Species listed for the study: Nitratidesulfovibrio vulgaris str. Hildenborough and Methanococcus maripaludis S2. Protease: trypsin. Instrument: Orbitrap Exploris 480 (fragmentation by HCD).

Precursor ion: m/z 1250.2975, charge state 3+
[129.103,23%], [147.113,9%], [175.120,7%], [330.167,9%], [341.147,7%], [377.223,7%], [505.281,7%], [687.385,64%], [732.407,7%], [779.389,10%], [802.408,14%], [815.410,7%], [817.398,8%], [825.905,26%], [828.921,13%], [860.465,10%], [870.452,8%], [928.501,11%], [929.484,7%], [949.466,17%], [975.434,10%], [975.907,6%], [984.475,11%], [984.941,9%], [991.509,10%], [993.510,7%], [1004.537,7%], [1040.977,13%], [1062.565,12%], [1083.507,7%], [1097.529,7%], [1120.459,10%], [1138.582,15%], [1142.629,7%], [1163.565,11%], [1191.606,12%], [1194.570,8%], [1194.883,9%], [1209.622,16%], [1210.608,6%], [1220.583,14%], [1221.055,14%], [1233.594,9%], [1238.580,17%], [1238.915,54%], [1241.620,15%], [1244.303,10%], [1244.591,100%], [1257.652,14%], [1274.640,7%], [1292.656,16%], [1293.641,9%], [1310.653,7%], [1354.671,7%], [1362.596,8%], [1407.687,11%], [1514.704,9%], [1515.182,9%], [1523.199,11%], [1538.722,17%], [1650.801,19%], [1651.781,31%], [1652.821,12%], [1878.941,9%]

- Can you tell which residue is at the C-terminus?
  Residue: lysine (K).

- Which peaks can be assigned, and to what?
  y1 = 147.113 | y3 = 377.223 | y4 = 505.281 | y6 = 732.407 | y7 = 860.465 | y8 = 991.509 | y9 = 1138.582 | y10 = 1209.622 | y11 = 1310.653 | y14 = 1650.801 | y14++ = 825.905 | y16 = 1878.941 | b3 = 330.167 | b7 = 815.410 | b8 = 928.501 | b10 = 1142.629 | b11 = 1257.652 | b14++ = 779.389 | b15++ = 828.921 | b18++ = 993.510 | y1-H2O = 129.103 | y11-H2O = 1292.656 | y11-NH3 = 1293.641 | y12-NH3 = 1407.687 | y14-NH3++ = 817.398 | b16-H2O++ = 870.452 | prec-H2O+++ = 1244.303 | PEN internal = 341.147

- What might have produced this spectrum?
    ISEEDLKITIDGENVTLDLPENTAFMQNLQMVK | 0.99

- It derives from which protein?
  peptidylprolyl isomerase (slyD, Q6LZQ2, Methanococcus maripaludis), residues 166 to 198.

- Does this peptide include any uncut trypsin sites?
  1, on the C-terminal side of K7.